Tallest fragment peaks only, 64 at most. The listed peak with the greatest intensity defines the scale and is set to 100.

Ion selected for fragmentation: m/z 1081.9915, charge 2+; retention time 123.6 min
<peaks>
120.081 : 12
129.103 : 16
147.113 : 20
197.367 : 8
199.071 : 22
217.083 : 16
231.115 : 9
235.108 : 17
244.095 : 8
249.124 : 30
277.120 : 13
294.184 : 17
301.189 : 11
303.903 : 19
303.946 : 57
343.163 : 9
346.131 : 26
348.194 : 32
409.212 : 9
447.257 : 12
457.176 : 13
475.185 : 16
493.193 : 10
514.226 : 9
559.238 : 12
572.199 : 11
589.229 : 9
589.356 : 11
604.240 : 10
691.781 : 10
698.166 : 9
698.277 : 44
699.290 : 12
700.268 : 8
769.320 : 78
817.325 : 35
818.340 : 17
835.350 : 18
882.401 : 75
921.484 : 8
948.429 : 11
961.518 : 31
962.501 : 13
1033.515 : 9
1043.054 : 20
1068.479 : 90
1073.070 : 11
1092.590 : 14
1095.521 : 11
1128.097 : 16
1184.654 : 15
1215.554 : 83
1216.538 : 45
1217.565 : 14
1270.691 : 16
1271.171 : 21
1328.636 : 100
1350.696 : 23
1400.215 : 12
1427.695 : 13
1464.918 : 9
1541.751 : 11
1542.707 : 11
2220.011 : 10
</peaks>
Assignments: 147.113 [y1], 294.184 [y2], 409.212 [y3], 698.277 [y5], 769.320 [y6], 882.401 [y7], 1068.479 [y8], 1215.554 [y9], 1328.636 [y10], 1427.695 [y11], 1541.751 [y12], 277.120 [b2], 493.193 [b4], 835.350 [b7], 948.429 [b8], 1095.521 [b9], 129.103 [y1-H2O], 475.185 [b4-H2O], 817.325 [b7-H2O], 249.124 [a2], 199.071 [internal SE-H2O], 217.083 [internal SE], 235.108 [internal FS], 244.095 [internal EN], 343.163 [internal ENV], 120.081 [imm(F)]
Leading candidate: EFSEENVLFWLAC(+57.02)EDFK - high, 99%
PTMs: carbamidomethylation on C13; Formula: C100H139N21O31S; Precursor error: +0.8 ppm; Cleavages seen: 13 of 16; From protein: Regulator of G-protein signaling 10 (Rgs10, Q9CQE5); Protein's organism: Mus musculus; Measured neutral mass: 2161.968 Da; Stretches of unproven order: E1-F2, S3-E4, C13-E14

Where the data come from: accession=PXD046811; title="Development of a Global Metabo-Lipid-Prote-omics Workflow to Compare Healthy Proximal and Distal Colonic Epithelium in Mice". Sampled organism(s): Mus musculus. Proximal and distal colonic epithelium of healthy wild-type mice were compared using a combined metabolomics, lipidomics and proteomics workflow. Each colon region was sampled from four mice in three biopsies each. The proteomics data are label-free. Proteolysis was carried out with trypsin. The mass spectrometer used was Q Exactive HF-X, with HCD as the fragmentation method.